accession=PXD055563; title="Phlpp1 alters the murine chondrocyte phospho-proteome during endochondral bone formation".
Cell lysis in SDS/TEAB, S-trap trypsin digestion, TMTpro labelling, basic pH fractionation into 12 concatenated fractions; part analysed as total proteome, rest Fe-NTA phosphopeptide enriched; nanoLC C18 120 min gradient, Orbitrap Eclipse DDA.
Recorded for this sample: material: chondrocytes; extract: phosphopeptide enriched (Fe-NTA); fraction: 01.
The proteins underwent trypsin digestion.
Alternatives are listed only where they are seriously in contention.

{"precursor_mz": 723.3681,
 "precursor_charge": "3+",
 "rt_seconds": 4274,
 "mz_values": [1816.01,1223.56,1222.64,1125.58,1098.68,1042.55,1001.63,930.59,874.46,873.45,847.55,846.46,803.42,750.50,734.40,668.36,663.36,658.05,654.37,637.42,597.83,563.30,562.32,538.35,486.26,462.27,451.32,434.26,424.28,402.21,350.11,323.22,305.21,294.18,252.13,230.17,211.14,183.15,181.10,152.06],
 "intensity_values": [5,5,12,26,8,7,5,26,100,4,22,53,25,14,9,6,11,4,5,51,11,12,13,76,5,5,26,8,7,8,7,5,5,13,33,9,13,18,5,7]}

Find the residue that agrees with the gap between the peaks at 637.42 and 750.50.
Here the gap is 113.08, a match for leucine or isoleucine (L/I) with its residue mass of 113.08.

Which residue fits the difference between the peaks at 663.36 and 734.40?
The residue mass of alanine (A) is 71.04, which matches the gap of 71.04.

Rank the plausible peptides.
[+304.2071]-EQTAS[+79.9663]APAT[+79.9663]PLVSK[+304.2071]
P(correct): 99%
Alternatives: none

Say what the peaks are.
- b6-H3PO4, 874.46
- y2, 538.35
- y3, 637.42
- y1, 451.32
- y6-H3PO4, 930.59
- b5-H3PO4, 803.42
- y5, 847.55
- PL-CO internal, 183.15
- y4, 750.50
- PL internal, 211.14
- b2, 562.32
- b3, 663.36
- b4, 734.40
- b1, 434.26
- y8-H3PO4, 1098.68
- b8-H3PO4, 1042.55
- PAT[+79.9663] internal, 350.11
- y5++, 424.28
- b9-H3PO4, 1223.56
- whole tag, 305.21
- y7-H3PO4, 1001.63

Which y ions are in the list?
y1, y2, y3, y4 and y5.

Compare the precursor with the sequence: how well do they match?
The error is 0.0 ppm relative to the theoretical m/z of 723.3681.